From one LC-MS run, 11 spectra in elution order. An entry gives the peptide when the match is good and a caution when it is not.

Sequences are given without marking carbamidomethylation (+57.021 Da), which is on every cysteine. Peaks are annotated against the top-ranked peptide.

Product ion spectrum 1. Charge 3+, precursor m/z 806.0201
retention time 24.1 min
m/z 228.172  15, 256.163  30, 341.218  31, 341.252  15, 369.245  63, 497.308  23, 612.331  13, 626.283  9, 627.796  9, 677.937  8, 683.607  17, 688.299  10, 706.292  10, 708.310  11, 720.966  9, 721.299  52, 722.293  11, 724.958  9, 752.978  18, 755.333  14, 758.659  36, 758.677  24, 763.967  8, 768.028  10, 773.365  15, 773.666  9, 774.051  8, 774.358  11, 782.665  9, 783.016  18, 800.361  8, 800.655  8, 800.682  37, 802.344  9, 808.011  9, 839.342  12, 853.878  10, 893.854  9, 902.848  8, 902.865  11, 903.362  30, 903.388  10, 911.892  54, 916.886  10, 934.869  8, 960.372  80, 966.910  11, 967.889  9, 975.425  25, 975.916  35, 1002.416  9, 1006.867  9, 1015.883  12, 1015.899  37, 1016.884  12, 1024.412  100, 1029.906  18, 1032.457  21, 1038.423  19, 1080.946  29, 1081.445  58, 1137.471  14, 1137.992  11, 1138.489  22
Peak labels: 497.31 b5; 612.33 b6; 688.30 b14-17(2+); 773.37 parent-98(3+); 853.88 y17-98(2+); 893.85 y17-18(2+); 902.87 y17(2+); 960.37 y18(2+); 975.43 y19-98(2+); 1015.90 y19-17(2+); 1024.41 y9; 1080.95 y20(2+); 1081.45 y20(2+) iso1
Candidates, best first: {"TGPLKDTPSSSM[Oxidation]SSPNGNS[Phospho]SVNR": 0.15, "TGPLKDTPSSSM[Oxidation]SSPNGNSS[Phospho]VNR": 0.10, "something else": 0.75}
Too few site-determining ions to place the modification firmly.

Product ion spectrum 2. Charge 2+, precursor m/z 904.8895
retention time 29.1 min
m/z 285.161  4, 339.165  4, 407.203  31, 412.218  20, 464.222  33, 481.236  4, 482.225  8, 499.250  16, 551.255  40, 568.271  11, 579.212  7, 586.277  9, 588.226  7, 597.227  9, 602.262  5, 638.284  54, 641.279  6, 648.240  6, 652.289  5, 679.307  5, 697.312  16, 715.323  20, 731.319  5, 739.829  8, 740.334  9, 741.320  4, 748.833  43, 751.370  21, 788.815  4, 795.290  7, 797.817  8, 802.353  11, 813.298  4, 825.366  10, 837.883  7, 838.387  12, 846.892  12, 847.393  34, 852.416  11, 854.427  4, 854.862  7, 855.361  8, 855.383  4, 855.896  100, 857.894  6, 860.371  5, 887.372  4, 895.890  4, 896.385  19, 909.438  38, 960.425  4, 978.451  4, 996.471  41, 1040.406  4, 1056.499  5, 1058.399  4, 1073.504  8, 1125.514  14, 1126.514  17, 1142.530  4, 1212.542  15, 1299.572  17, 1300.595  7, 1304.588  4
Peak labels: 339.17 internal SGPP; 407.20 y4; 412.22 b4-98; 464.22 y5; 499.25 b5-98; 551.26 y6; 579.21 b5-18; 586.28 b6-98; 597.23 b5; 638.28 y7; 715.32 b7-98; 748.83 y16-98(2+); 751.37 y8; 788.82 y16-18(2+); 795.29 b7-18; 797.82 y16(2+); 802.35 b8-98; 813.30 b7; 852.42 y9; 855.90 parent-98(2+); 909.44 y10; 960.43 b10-98; 978.45 y11-18; 996.47 y11; 1058.40 b10; 1073.50 b11-98; 1125.51 y12; 1126.51 y12 iso1; 1212.54 y13; 1299.57 y14; 1304.59 b14-98
Candidates, best first: {"TLS[Phospho]QSSESGTLSSGPPGH": 0.95}
PTMs: phosphorylation on S3
Calculated mass: 1807.7626 Da
Mass error: +1.0 ppm
Organism: Homo sapiens

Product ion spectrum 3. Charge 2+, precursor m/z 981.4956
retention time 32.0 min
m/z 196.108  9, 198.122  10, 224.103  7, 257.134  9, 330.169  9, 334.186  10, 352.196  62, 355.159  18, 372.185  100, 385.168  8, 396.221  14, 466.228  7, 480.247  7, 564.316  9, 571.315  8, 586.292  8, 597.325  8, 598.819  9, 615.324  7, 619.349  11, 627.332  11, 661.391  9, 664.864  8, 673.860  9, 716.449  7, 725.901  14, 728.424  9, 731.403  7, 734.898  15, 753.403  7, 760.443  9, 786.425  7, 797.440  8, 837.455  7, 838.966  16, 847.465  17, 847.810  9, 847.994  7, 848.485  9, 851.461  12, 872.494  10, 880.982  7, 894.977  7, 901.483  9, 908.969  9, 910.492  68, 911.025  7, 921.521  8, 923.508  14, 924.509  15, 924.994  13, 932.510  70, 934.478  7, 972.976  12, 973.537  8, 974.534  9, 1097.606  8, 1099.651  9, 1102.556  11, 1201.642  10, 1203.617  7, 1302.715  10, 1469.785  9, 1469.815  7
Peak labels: 355.16 y3-17; 372.19 y3; 396.22 b4-98; 564.32 b6-98; 571.32 y5; 586.29 b11-18(2+); 725.90 y14-18(2+); 734.90 y14(2+); 838.97 y16-17(2+); 847.47 y16(2+); 872.49 y8; 932.51 parent-98(2+); 972.98 parent-17(2+); 973.54 y9; 974.53 y9 iso1; 1102.56 y10; 1201.64 y11
Candidates, best first: {"TS[Phospho]PKPAVVETVTTAKPQQ": 0.70, "T[Phospho]SPKPAVVETVTTAKPQQ": 0.25}
Too few site-determining ions to place the modification firmly.
Organism: Homo sapiens

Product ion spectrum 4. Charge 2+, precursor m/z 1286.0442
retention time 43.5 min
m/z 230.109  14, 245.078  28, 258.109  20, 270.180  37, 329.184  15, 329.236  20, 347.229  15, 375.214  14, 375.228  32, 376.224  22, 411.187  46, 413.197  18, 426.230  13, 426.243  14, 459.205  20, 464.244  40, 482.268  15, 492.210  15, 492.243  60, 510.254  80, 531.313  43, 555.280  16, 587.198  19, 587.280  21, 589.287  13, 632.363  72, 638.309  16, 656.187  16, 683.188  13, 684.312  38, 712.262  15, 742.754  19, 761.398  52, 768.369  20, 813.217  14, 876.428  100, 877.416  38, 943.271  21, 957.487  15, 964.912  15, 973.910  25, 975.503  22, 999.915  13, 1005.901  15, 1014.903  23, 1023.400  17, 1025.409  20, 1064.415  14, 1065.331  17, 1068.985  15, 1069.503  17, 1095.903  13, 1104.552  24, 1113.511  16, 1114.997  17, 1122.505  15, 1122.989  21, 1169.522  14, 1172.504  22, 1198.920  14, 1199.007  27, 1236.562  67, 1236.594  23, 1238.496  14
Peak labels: 230.11 b2; 329.18 internal TVQ; 375.23 y3; 411.19 b4-17; 510.25 b5-17; 531.31 y5; 555.28 internal PTVQE; 632.36 y6; 638.31 b6-17; 761.40 y7; 876.43 y8; 957.49 y9-18; 973.91 y17-98(2+); 975.50 y9; 1104.55 y10; 1122.51 y20-98(2+); 1122.99 y19(2+)
Candidates, best first: {"QTPTVQEES[Phospho]EEEEVDETGVEVK": 0.90}
PTMs: phosphorylation on S9
Calculated mass: 2570.0796 Da
Mass error: -2.3 ppm

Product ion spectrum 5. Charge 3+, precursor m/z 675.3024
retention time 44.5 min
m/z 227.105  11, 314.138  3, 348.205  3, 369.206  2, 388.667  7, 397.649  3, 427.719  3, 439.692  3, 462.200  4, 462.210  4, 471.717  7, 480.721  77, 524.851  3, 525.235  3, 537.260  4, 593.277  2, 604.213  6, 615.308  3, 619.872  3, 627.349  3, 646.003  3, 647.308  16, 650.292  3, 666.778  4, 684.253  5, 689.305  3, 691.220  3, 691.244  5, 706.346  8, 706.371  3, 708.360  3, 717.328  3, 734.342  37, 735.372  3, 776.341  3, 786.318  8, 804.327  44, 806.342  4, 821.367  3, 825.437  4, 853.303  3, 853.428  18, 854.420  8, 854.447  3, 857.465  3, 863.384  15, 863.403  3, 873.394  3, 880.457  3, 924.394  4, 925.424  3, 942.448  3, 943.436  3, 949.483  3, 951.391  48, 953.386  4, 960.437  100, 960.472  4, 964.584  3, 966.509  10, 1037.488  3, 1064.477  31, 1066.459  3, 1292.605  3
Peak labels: 471.72 y9-18(2+); 480.72 y9(2+); 537.26 y10(2+); 604.21 b5; 647.31 y6; 689.31 b12(2+); 691.24 b6; 706.35 b7-98; 734.34 y7; 786.32 b7-18; 804.33 b7; 863.38 y8; 951.39 b8; 960.44 y9; 966.51 b9-98; 1064.48 b9
Candidates, best first: {"ALS[Phospho]HDSIFIPESGQDATR": 0.90}
PTMs: phosphorylation on S3
Calculated mass: 2022.9048 Da
Mass error: -9.6 ppm
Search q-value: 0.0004
Organism: Homo sapiens

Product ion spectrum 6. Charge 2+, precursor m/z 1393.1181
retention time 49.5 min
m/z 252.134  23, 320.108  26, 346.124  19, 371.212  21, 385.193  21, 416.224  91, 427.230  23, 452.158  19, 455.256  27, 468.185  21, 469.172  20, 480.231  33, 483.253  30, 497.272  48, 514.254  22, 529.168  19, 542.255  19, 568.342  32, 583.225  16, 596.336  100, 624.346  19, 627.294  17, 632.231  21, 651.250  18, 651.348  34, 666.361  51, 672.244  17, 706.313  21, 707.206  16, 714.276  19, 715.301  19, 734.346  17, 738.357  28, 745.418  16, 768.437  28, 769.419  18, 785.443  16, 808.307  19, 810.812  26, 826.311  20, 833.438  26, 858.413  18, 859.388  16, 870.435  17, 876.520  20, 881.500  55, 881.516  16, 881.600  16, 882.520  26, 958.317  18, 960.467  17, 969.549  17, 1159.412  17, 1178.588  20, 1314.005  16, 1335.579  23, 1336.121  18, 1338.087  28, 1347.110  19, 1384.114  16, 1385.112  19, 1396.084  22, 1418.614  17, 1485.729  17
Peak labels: 416.22 y4; 497.27 b5; 583.23 y5; 596.34 b6; 808.31 y8-18; 826.31 y8; 859.39 y9-98; 881.52 b9; 1159.41 y11; 1384.11 parent-18(2+); 1418.61 y15-98
Candidates, best first: {"IPTNAVSVVSSVDSAQASDMGGES[Phospho]PGSR": 0.90}
PTMs: phosphorylation on S24
Calculated mass: 2784.2273 Da
Mass error: -2.0 ppm
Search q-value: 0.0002
Organism: Homo sapiens

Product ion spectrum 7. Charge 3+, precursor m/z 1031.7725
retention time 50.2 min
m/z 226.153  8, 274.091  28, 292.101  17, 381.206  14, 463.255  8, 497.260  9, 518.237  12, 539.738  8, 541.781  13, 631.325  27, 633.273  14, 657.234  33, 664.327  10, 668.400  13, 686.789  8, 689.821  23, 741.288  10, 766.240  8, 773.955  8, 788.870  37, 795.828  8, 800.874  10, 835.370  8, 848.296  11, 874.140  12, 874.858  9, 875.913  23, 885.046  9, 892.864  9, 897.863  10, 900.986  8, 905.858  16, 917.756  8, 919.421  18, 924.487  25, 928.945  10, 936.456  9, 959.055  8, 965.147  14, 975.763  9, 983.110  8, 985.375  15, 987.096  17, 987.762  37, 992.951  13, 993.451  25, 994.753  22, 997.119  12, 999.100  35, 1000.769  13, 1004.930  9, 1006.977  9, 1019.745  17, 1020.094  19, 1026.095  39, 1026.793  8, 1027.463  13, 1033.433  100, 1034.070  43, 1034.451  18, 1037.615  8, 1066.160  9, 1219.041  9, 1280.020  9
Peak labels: 226.15 y2-18; 497.26 y9-98(2+); 518.24 y4; 631.33 y5; 633.27 y11(2+); 689.82 y12(2+); 788.87 y14(2+); 875.91 y16(2+); 919.42 y17(2+); 924.49 y8; 992.95 y18(2+); 993.45 y18(2+) iso1
Candidates, best first: {"SSM[Oxidation]SSCGSSGYFSSSPTLSSS[Phospho]PPVLCNPK with an M+2 precursor": 0.35, "SSM[Oxidation]SSCGSSGYFSSSPTLS[Phospho]SSPPVLCNPK with an M+2 precursor": 0.05, "SSM[Oxidation]SSCGSSGYFSSSPTLSS[Phospho]SPPVLCNPK with an M+2 precursor": 0.05, "something else": 0.55}
Too few site-determining ions to place the modification firmly.

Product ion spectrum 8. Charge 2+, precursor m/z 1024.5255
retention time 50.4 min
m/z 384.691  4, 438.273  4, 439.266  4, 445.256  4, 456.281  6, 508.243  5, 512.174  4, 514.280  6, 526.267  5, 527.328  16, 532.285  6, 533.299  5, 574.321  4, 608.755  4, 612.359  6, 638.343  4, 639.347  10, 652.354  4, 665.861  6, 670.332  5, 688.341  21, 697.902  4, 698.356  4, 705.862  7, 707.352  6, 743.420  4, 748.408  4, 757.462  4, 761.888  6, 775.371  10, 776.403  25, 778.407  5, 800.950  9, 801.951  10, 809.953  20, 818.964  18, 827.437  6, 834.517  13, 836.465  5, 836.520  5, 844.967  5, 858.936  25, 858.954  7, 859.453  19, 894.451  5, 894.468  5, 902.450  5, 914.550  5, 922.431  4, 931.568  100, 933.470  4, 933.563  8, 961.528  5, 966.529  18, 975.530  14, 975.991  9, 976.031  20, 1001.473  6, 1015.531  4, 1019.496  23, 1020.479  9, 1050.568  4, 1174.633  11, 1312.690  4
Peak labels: 439.27 y4-17; 445.26 internal PPIH; 526.27 b5; 527.33 y5; 532.29 internal PPIHS; 639.35 b6; 748.41 a7; 761.89 y14(2+); 776.40 b7; 809.95 y16-98(2+); 834.52 y8; 902.45 y17(2+); 914.55 y9-17; 931.57 y9; 975.53 parent-98(2+); 975.99 y18(2+); 976.03 parent-98(2+) iso1; 1019.50 b10-98
Candidates, best first: {"PFSPPIHSSS[Phospho]PPPIAPLAR": 0.70, "PFSPPIHS[Phospho]SSPPPIAPLAR": 0.20, "PFSPPIHSS[Phospho]SPPPIAPLAR": 0.05}
Too few site-determining ions to place the modification firmly.
Organism: Homo sapiens

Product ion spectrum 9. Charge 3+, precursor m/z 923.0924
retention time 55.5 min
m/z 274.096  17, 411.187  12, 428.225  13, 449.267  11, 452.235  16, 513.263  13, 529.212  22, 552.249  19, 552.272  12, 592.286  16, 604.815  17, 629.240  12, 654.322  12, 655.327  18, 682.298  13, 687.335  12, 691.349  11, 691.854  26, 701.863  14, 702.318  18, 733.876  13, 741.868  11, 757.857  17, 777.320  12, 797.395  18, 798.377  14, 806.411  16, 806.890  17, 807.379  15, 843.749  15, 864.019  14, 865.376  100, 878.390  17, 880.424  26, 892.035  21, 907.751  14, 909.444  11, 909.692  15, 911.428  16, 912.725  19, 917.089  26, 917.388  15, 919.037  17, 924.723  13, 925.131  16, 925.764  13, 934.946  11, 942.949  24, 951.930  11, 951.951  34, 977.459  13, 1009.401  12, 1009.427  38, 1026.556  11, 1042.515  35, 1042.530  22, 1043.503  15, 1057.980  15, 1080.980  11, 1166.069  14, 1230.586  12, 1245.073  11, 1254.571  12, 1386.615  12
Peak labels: 552.25 y4; 654.32 b6; 691.35 b13(2+); 741.87 b14(2+); 797.40 b15-18(2+); 865.38 y7; 917.09 parent-18(3+); 942.95 b18-18(2+); 951.95 b18(2+); 1009.43 y9; 1042.52 b10; 1386.62 y12
Candidates, best first: {"REGDPVSLSTPLETEFGSPSELS[Phospho]PR": 0.80, "something else": 0.20}

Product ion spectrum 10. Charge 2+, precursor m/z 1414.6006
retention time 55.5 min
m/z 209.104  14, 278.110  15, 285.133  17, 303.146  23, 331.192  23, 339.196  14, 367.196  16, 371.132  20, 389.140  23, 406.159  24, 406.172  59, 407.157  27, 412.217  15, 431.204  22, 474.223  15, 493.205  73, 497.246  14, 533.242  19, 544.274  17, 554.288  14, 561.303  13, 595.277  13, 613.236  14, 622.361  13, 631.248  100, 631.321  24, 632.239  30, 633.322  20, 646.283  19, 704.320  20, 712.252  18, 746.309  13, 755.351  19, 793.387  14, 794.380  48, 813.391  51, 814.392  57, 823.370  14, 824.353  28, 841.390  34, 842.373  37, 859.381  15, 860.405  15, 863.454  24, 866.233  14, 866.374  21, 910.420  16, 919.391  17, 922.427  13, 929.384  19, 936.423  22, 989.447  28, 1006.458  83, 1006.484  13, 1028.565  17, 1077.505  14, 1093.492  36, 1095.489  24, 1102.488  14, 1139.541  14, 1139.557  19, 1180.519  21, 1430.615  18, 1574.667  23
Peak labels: 278.11 b2; 285.13 y2-18; 303.15 y2; 389.14 b3-17; 406.17 b3; 431.20 y3; 493.21 b4; 631.32 y5; 704.32 internal PDYSLQ; 746.31 b7-98; 794.38 y6; 859.38 b8-98; 936.42 y17(2+); 989.45 y8-17; 1006.46 y8; 1093.49 y9; 1180.52 y10; 1430.62 y12; 1574.67 y14
Candidates, best first: {"NYQSSS[Phospho]PLPTVGSSYSSPDYSLQHF": 0.85, "NYQSS[Phospho]SPLPTVGSSYSSPDYSLQHF": 0.15}
Too few site-determining ions to place the modification firmly.
PTMs: phosphorylation on S6
Calculated mass: 2827.2014 Da
Mass error: -5.2 ppm
Organism: Homo sapiens

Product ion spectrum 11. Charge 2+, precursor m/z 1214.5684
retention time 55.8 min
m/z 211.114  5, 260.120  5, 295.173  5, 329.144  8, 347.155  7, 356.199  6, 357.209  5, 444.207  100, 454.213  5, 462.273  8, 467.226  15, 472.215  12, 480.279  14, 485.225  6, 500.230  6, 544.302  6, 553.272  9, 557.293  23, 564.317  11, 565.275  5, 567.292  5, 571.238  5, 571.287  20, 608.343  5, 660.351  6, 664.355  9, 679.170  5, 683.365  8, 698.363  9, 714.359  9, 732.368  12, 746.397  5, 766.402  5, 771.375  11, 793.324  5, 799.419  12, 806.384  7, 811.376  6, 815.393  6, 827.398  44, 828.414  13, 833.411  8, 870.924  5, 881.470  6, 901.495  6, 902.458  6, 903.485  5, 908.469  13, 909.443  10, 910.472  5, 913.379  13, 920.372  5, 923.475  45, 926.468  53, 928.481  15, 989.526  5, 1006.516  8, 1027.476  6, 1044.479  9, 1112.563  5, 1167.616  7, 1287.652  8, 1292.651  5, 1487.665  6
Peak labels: 714.36 b6-18; 732.37 b6; 815.39 b7-18; 833.41 b7; 903.49 b16(2+); 908.47 y8-98
Candidates, best first: {"IT[Phospho]IPVQTFSNLQIRGGKS[Phospho]T[Phospho]K": 0.20, "IT[Phospho]IPVQTFS[Phospho]NLQIRGGKS[Phospho]TK": 0.10, "IT[Phospho]IPVQTFS[Phospho]NLQIRGGKST[Phospho]K": 0.05, "IT[Phospho]IPVQT[Phospho]FSNLQIRGGKS[Phospho]TK": 0.05, "something else": 0.60}
Too few site-determining ions to place the modification firmly.

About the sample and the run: The sample was obtained from Homo sapiens. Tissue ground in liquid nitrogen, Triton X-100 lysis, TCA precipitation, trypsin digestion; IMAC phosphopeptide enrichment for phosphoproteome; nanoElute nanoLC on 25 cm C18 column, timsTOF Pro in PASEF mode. Proteins were subjected to digestion with trypsin.